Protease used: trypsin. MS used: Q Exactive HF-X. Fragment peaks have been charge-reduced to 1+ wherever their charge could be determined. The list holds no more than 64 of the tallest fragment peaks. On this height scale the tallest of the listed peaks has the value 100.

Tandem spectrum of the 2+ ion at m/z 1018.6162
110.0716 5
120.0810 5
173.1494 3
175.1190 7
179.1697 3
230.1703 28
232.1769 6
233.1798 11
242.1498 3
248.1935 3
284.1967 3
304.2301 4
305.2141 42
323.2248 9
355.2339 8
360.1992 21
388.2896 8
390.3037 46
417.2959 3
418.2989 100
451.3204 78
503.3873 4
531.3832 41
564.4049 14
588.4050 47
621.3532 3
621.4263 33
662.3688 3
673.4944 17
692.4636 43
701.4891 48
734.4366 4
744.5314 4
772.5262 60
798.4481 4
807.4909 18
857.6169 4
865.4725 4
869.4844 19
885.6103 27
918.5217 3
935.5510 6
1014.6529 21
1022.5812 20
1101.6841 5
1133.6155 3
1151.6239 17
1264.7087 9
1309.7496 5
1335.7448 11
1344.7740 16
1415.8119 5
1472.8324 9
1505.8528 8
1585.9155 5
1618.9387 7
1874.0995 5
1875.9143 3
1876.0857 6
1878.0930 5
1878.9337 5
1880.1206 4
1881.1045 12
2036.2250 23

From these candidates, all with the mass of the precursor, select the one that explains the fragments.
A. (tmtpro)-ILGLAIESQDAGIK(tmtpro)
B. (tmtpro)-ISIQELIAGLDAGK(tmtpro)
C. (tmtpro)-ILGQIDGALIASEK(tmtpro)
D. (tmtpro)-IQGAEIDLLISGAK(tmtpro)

A, that is, (tmtpro)-ILGLAIESQDAGIK(tmtpro). Ion matches (b and y): 24 for A, 7 for B, 7 for C and 4 for D.

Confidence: secure
Peak annotations: 242.1498: int GLA, 284.1967: int LGL, 305.2141: whole tag, 355.2339: int LGLA, 390.3037: a1, 418.2989: b1, 451.3204: y1, 503.3873: a2, 531.3832: b2, 564.4049: y2, 588.4050: b3, 621.4263: y3, 673.4944: a4, 692.4636: y4, 701.4891: b4, 744.5314: a5, 772.5262: b5, 807.4909: y5, 857.6169: a6, 885.6103: b6, 918.5217: y6-NH3, 935.5510: y6, 1014.6529: b7, 1022.5812: y7, 1101.6841: b8, 1133.6155: y8-H2O, 1151.6239: y8, 1264.7087: y9, 1335.7448: y10, 1344.7740: b10, 1415.8119: b11, 1472.8324: b12, 1505.8528: y12, 1585.9155: b13, 1618.9387: y13, 2036.2250: precursor